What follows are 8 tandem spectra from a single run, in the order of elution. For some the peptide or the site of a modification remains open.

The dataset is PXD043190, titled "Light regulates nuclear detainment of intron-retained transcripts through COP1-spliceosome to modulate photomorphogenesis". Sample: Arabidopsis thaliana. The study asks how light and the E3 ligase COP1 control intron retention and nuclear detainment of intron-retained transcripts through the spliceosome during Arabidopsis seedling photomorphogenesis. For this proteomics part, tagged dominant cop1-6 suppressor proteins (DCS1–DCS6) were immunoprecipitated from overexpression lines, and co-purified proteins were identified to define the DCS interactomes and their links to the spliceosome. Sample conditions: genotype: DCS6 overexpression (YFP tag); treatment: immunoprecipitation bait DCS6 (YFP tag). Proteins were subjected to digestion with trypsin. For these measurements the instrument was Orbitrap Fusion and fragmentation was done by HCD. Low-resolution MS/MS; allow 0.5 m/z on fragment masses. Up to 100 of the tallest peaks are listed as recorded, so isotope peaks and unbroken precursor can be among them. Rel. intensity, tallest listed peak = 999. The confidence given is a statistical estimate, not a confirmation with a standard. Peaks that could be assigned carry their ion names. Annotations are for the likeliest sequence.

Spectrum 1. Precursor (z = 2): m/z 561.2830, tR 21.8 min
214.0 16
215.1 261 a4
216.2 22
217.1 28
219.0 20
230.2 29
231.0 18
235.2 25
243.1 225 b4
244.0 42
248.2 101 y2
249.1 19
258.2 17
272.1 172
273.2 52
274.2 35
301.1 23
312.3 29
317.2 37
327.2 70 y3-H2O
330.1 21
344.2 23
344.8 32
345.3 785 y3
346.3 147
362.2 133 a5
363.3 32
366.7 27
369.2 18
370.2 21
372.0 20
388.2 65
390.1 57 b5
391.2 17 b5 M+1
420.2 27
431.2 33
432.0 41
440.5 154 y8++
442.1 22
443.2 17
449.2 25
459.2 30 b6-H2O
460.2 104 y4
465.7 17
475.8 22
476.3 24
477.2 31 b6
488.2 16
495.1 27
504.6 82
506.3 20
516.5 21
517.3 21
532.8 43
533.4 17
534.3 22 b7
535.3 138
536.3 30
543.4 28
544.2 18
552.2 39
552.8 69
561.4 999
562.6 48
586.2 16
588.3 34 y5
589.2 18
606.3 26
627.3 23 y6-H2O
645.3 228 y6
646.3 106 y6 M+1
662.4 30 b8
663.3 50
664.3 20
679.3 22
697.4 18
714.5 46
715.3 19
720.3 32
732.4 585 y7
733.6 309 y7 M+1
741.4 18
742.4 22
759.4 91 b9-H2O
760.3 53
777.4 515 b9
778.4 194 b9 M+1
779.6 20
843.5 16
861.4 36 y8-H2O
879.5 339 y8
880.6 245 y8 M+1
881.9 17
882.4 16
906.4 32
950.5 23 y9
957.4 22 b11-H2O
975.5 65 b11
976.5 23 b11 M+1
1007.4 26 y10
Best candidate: GGGAFSGKDPTK (confidence 99%)
PTMs: none
Neutral mass: 1120.551 Da

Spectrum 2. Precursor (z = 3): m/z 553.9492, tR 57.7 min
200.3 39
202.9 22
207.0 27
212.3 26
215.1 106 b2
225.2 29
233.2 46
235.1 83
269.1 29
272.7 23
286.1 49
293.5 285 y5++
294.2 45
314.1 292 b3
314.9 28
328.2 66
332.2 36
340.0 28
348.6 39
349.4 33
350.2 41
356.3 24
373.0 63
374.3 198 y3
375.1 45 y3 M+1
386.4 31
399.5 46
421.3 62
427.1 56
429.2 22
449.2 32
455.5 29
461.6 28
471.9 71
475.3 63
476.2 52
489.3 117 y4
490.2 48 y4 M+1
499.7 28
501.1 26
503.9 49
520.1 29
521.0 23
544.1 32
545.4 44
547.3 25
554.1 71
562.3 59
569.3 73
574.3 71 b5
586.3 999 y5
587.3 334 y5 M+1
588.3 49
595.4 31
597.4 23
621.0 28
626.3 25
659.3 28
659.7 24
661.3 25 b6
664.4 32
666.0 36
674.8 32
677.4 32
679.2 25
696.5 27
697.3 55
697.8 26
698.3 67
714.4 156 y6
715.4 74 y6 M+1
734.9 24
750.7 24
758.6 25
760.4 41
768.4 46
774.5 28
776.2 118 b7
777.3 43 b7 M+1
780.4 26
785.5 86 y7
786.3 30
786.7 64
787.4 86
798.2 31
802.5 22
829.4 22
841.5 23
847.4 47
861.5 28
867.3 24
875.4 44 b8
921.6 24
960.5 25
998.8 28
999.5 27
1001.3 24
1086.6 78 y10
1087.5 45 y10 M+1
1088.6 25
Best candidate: VDVIFSDVAQPDQAR (confidence 99%)
PTMs: none
Neutral mass: 1658.826 Da

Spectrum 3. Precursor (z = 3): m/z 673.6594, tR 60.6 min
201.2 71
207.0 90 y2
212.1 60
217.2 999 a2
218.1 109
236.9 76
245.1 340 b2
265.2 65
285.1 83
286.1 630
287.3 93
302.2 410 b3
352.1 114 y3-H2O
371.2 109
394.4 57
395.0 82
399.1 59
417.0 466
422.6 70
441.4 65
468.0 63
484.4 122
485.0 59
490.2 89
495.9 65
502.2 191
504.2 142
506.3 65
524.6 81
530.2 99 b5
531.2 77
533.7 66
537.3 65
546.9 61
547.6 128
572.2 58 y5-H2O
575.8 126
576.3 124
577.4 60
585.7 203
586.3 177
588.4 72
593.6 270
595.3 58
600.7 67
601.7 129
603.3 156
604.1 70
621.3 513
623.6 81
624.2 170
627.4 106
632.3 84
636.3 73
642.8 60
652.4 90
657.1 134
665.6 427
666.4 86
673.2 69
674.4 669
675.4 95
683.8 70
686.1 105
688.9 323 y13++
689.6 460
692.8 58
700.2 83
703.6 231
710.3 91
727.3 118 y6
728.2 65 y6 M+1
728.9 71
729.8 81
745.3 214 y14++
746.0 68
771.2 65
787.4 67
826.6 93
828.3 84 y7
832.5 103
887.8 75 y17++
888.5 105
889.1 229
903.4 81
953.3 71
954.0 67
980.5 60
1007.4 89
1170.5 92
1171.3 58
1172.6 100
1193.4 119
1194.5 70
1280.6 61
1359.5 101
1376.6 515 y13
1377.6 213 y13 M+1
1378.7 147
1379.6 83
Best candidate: IMGLDLPSGGHLTHGYYTS (confidence 85%); alternatively IMGLDLPSGGHITHGYYTS (confidence 15%)
These differ only by I and L, which have the same mass.
PTMs: none
Neutral mass: 2017.956 Da

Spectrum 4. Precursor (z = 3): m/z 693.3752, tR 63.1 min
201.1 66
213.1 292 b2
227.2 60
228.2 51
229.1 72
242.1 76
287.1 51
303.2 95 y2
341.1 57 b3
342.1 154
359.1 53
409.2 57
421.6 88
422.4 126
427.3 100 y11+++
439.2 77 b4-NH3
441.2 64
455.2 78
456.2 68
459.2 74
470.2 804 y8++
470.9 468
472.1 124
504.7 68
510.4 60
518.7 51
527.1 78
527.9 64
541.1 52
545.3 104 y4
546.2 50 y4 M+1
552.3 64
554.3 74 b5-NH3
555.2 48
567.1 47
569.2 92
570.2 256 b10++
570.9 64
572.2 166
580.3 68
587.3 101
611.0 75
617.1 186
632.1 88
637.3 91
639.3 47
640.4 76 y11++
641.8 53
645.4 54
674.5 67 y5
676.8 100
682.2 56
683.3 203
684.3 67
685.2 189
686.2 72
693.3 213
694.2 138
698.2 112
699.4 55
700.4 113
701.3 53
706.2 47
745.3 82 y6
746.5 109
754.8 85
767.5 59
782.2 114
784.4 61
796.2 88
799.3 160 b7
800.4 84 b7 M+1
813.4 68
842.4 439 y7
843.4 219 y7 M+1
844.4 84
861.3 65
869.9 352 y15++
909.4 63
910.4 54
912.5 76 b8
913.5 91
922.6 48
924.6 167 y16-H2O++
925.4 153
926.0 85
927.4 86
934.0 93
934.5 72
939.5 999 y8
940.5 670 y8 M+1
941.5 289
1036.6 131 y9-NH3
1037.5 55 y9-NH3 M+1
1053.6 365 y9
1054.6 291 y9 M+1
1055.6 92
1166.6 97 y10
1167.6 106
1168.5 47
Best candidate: VLQN[Deamidated]DIDLLNPPAELEKR (confidence 45%); alternatively VLQNDIDLLN[Deamidated]PPAELEKR (confidence 20%); alternatively VLQ[Deamidated]NDIDLLNPPAELEKR (confidence 10%); alternatively other (confidence 25%)
These differ only in where the modification sits.
Neutral mass: 2077.104 Da

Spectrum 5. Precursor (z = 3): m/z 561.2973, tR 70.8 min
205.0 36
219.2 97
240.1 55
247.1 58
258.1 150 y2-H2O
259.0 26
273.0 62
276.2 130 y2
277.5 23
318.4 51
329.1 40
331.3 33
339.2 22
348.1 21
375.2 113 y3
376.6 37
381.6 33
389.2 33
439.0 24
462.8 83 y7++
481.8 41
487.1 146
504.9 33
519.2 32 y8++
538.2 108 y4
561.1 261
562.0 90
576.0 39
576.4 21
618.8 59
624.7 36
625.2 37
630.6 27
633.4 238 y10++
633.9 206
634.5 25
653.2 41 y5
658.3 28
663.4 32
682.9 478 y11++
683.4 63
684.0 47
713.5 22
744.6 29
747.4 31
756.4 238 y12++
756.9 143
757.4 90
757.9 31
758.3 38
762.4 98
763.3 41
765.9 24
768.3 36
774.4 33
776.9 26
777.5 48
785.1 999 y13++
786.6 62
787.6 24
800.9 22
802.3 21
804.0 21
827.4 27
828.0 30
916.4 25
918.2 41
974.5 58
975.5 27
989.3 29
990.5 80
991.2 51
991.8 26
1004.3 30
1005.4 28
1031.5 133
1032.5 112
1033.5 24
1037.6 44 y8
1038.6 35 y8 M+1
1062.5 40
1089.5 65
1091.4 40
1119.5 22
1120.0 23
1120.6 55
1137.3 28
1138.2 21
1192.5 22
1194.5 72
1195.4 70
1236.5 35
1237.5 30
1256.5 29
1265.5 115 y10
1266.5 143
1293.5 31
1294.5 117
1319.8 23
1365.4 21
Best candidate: LGFVDLLRDDYVEK (confidence 99%)
PTMs: none
Source protein: Ribulose bisphosphate carboxylase large chain (rbcL, O03042)
Neutral mass: 1680.870 Da

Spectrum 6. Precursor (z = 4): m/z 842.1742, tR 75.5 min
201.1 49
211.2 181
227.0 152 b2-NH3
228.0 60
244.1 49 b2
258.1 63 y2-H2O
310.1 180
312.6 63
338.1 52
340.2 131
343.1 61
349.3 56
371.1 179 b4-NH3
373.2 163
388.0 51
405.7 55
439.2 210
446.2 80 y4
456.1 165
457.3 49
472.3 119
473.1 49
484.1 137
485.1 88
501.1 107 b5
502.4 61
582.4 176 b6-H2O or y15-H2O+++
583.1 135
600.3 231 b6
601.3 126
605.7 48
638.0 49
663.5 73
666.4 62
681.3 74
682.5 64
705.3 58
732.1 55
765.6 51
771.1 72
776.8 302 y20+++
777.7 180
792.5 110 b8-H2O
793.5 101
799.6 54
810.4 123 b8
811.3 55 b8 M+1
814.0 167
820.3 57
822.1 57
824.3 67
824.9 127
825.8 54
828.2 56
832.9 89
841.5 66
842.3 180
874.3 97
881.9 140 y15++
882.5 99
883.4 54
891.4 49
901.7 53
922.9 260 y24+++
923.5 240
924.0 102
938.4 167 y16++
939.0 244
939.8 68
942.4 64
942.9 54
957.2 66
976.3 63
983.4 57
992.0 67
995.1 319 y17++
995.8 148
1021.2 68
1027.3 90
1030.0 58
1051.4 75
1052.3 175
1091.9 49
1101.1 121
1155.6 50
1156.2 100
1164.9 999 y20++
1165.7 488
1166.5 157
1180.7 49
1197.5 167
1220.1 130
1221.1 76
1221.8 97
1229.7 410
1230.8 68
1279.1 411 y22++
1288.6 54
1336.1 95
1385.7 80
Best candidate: QDSGLVPIVEPEILLDGEHDIDRTYDVAEK (confidence 99%)
PTMs: none
Neutral mass: 3364.668 Da

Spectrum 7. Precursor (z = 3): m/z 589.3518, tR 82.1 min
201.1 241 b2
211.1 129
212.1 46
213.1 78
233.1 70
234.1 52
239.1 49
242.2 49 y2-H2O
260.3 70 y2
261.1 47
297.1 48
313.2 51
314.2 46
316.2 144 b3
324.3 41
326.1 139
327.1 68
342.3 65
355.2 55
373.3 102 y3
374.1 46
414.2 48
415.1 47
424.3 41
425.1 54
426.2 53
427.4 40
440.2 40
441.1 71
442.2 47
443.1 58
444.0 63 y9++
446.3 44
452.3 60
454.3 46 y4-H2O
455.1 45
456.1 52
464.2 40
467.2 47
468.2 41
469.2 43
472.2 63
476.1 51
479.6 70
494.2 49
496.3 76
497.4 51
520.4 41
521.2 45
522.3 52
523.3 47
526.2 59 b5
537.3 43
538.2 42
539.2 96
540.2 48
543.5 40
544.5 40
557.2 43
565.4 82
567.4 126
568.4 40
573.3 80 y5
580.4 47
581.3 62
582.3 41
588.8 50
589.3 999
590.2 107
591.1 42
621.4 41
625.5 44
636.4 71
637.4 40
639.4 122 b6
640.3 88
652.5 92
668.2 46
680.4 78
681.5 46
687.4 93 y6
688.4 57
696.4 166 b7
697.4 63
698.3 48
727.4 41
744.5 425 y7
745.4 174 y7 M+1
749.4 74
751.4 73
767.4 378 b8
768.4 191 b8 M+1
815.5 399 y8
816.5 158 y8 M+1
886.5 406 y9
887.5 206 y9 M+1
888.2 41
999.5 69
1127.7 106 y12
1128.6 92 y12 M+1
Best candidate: SLDPLIGAIAAGNTVLLK (confidence 99%)
PTMs: none
Neutral mass: 1765.034 Da

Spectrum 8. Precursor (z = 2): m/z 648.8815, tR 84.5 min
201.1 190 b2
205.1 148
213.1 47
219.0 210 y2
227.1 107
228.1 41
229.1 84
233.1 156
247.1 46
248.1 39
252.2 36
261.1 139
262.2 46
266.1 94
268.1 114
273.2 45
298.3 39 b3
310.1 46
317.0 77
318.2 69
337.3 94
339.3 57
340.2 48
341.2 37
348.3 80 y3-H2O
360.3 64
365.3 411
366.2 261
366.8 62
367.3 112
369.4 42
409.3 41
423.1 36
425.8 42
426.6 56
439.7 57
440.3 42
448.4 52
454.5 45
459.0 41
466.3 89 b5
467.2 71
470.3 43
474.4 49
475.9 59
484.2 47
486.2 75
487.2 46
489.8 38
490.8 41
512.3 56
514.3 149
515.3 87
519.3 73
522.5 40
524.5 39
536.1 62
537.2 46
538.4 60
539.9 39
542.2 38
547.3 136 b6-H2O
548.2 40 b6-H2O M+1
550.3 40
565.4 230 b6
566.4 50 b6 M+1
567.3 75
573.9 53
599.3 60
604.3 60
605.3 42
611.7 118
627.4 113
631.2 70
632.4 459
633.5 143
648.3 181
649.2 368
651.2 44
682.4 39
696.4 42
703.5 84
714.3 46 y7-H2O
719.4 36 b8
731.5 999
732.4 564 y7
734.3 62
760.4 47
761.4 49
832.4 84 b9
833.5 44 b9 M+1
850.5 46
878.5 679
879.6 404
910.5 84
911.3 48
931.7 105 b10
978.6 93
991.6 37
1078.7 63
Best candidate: TVPPAVPGIVFLS (confidence 99%)
PTMs: none
Source protein: Fructose-bisphosphate aldolase 5, cytosolic (FBA5, O65581)
Neutral mass: 1295.748 Da